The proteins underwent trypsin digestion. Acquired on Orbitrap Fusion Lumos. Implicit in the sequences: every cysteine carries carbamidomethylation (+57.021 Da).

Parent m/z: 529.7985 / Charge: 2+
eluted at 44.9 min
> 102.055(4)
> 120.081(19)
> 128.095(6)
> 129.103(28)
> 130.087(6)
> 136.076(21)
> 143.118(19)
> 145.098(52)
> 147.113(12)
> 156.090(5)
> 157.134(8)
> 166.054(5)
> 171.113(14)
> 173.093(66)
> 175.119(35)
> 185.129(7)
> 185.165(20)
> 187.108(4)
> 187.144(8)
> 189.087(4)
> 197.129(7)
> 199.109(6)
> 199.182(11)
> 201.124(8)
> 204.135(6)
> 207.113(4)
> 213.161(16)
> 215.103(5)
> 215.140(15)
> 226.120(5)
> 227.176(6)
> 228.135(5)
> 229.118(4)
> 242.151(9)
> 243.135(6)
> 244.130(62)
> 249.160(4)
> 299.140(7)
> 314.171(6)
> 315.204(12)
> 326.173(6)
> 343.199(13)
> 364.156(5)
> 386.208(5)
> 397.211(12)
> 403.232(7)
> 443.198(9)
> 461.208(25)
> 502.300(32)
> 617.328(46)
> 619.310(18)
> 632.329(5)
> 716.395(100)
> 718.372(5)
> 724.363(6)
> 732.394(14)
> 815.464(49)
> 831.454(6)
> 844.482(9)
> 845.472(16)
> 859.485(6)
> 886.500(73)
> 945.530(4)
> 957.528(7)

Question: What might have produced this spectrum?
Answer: TAAVVDVLDR (very high)

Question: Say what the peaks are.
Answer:
* 175.119 = y1
* 403.232 = y3
* 502.300 = y4
* 617.328 = y5
* 716.395 = y6
* 815.464 = y7
* 886.500 = y8
* 173.093 = b2
* 244.130 = b3
* 343.199 = b4
* 386.208 = y3-NH3
* 226.120 = b3-H2O
* 145.098 = a2
* 315.204 = a4
* 143.118 = int(AV-CO)
* 171.113 = int(AV)
* 185.165 = int(VL-CO)
* 187.108 = int(VD-CO)
* 201.124 = int(LD-CO)
* 213.161 = int(VL)
* 215.103 = int(VD)
* 229.118 = int(LD)
* 242.151 = int(AAV)
* 314.171 = int(VVD)

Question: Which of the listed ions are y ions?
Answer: y1, y3, y4, y5, y6, y7 and y8.

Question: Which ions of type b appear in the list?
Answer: b2, b3 and b4.